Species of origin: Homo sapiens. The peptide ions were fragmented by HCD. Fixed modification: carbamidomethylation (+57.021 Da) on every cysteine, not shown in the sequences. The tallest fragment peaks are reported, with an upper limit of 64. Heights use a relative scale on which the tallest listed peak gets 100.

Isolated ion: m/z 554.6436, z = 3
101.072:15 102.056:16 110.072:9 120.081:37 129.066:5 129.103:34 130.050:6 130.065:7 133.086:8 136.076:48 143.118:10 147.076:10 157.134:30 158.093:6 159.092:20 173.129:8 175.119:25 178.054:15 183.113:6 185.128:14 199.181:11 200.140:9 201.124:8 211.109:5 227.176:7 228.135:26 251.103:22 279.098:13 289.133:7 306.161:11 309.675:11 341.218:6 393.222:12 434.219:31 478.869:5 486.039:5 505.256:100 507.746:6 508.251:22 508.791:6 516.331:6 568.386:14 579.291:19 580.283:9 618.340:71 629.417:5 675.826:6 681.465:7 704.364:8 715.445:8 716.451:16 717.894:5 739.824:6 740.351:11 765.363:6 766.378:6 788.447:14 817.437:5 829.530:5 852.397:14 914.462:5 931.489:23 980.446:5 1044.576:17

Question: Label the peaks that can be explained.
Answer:
175.119: y1
306.161: y2
434.219: y3
505.256: y4
618.340: y5
309.675: y5^2
788.447: y7
717.894: y12^2
228.135: b2
341.218: b3
931.489: b8
1044.576: b9
158.093: y1-17
289.133: y2-17
211.109: b2-17
914.462: b8-17
200.140: a2
157.134: int(LA-28)
185.128: int(LA)
199.181: int(LL-28)
227.176: int(LL)
101.072: imm. Q
102.056: imm. E
120.081: imm. F

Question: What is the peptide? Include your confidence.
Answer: LNLKEFEGLLAQMR
Confidence in the match: 0.99
Other possibilities: none found

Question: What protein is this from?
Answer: LIM and calponin homology domains-containing protein 1 (LIMCH1, Q9UPQ0), residues 148 to 161.

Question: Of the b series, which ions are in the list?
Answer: b2, b3, b8 and b9.

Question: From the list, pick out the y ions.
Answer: y1, y2, y3, y4, y5, y7 and y12.